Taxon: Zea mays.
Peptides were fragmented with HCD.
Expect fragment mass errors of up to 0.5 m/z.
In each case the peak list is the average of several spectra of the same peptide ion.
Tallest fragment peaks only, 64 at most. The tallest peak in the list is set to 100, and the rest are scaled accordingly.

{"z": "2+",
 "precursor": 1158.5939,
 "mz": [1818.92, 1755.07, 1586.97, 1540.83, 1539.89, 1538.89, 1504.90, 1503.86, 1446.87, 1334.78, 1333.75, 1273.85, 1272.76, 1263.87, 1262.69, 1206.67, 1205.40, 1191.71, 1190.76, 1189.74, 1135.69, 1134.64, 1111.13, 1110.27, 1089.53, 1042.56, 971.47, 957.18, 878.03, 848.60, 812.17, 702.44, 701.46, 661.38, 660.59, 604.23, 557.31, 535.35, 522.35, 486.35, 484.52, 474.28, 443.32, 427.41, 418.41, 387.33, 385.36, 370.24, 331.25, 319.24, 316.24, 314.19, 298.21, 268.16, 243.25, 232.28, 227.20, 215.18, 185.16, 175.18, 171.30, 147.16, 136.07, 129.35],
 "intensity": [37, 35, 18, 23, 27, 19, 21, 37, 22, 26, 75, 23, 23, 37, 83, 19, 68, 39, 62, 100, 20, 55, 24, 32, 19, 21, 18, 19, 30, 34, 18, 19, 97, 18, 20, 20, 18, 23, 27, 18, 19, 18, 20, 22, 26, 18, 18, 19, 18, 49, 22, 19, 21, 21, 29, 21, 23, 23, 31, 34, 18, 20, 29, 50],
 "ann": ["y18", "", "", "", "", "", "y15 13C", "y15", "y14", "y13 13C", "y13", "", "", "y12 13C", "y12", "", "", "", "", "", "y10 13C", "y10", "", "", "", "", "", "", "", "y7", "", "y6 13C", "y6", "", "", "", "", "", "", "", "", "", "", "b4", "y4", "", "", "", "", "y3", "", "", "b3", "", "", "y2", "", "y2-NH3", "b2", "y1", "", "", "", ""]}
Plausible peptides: {"AILEAPAM[Oxidation]GLAGAGTQFPWVSGR": 0.99}
Mods: oxidation on M8; Formula: C104H162N28O30S; Explained intensity: 41%; Backbone bonds with an ion: 15 of 22; Order taken from the database: A1-I2, P6-M8, G12-A13, G14-Q16, P18-W19